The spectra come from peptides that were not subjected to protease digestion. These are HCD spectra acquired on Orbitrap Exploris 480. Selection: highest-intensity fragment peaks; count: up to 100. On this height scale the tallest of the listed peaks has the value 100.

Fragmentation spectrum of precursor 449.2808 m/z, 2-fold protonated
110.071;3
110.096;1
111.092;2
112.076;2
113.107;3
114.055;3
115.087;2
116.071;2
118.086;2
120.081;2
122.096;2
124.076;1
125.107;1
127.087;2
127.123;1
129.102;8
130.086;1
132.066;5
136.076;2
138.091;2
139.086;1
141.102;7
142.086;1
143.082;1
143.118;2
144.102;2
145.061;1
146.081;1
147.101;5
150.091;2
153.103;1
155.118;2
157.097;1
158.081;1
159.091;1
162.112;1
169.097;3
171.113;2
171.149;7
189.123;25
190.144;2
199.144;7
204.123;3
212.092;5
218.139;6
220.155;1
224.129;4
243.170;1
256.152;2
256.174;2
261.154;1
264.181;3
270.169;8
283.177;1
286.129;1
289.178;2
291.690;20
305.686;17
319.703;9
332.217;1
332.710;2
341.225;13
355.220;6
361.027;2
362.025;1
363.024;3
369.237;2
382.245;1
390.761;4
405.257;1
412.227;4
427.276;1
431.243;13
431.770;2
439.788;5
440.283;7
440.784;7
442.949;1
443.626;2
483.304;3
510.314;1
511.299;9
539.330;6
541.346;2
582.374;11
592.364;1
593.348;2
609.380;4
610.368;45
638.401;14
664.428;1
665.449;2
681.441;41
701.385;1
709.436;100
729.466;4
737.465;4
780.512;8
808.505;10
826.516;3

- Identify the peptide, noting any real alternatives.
  APSRVVVVA
Assignment confidence: confident, 99%
Lower-ranked matches: none

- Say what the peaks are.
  {"141.102": "a2", "169.097": "b2", "171.113": "y2-H2O", "171.149": "internal-VV-CO", "189.123": "y2", "199.144": "internal-VV", "256.152": "b5++", "305.686": "b6++", "355.220": "b7++", "412.227": "b4", "483.304": "a5", "511.299": "b5", "539.330": "internal-PSRVV", "582.374": "a6", "610.368": "b6", "638.401": "internal-PSRVVV", "681.441": "a7", "709.436": "b7", "729.466": "y7", "780.512": "a8", "808.505": "b8", "826.516": "y8"}